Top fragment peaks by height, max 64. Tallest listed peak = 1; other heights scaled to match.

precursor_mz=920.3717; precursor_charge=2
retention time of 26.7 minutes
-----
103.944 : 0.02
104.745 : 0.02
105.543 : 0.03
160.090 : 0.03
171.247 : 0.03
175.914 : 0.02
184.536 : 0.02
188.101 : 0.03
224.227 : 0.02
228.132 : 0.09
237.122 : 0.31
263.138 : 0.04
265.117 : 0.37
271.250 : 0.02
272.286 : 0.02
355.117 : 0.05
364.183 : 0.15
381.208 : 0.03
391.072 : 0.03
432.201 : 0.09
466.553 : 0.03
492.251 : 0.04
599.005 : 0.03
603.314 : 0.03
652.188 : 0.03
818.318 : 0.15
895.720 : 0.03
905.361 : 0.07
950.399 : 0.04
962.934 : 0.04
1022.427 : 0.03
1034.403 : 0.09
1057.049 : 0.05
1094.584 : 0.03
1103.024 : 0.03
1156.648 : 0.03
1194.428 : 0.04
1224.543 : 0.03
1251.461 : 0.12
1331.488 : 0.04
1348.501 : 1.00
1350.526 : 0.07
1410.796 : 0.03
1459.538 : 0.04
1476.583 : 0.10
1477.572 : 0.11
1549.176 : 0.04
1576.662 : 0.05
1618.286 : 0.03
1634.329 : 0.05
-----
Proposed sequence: TYVQPGC(cam)ESPC(cam)EPRC(cam) [99%]
Calculated mass: 1838.7386 Da
Precursor error: -5.3 ppm
Cleavages seen: 9 of 14
Stretches of unproven order: T1-Y2, P10-E12, P13-C15
Interpreted peaks: 228.132 = internal VQ; 237.122 = a2; 263.138 = internal YV; 265.117 = b2; 364.183 = b3; 432.201 = y3; 492.251 = b4; 818.318 = y6; 905.361 = y7; 1022.427 = b9; 1034.403 = y8; 1194.428 = y9; 1251.461 = y10; 1331.488 = y11-NH3; 1348.501 = y11; 1459.538 = y12-NH3; 1476.583 = y12

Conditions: Sample origin: Homo sapiens. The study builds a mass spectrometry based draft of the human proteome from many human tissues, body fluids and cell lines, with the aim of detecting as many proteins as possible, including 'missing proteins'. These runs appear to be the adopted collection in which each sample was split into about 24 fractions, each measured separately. Fragmentation type: HCD.